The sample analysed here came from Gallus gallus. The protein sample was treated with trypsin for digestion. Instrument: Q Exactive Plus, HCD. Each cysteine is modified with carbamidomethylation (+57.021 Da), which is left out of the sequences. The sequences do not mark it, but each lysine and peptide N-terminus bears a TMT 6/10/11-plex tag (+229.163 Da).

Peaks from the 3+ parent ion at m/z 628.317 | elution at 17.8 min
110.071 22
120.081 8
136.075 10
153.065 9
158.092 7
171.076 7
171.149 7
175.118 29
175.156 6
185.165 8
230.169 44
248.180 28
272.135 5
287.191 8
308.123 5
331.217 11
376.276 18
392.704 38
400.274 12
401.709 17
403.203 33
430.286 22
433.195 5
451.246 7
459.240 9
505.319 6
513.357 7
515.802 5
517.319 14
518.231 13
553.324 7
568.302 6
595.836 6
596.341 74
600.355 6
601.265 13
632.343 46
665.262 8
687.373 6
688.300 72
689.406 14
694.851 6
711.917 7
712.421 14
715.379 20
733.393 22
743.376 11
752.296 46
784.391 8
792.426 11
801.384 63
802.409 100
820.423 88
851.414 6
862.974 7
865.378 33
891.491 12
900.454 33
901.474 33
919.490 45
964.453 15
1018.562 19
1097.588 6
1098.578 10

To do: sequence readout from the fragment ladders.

A neutral mass of 1881.929 Da follows from the precursor at m/z 628.317 with charge 3+.

Series: y; read from: C-terminus; start: water plus a proton (19.018):
y1 175.118: +156.100 = R
y3 403.203: +228.085 = possibly M + P, or N + N
y4 518.231: +115.028 = D
y5 665.262: +147.031 = M(+15.99)
y6 752.296: +87.034 = S
y7 865.378: +113.082 = L/I
y8 964.453: +99.075 = V
Remaining mass between the last y ion and MH+: 918.48 = a stretch that the mass alone does not identify

b series, N-terminal end first, starting from the mass of a proton (1.007):
b1 331.217: +330.210 = T with the terminal +229.16
b2 430.286: +99.069 = V
b3 517.319: +87.033 = S
b4 632.343: +115.024 = D
b5 733.393: +101.050 = T
b6 820.423: +87.030 = S
b7 919.490: +99.067 = V
b8 1018.562: +99.072 = V

Combined: TVSDTSVVLSM[Oxidation]D<gap 228.085>R. These steps give only the mass of each gap. Leu and Ile weigh the same, so both are written L.

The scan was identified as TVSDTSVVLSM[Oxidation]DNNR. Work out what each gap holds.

The gap of 228.085 is NN, calculated 228.086.
The peptide's calculated mass is 1881.930 Da.

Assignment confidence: firm, 99%
Fragment matches:
ion	m/z
b6-H2O	802.409
b6	820.423
y6-CH4SO	688.300
y7-CH4SO	801.384
b4	632.343
y6	752.296
b7	919.490
cleaved tag	230.169
y8-CH4SO	900.454
y3	403.203
b7-H2O	901.474
y7	865.378
y1	175.118
b2	430.286
b5	733.393
b5-H2O	715.379
b8	1018.562
y8	964.453
b3	517.319
y5-CH4SO	601.265
y4	518.231
a7	891.491
a6	792.426
b1	331.217
y5	665.262
y1-NH3	158.092
y7 2+	433.195
y2-NH3	272.135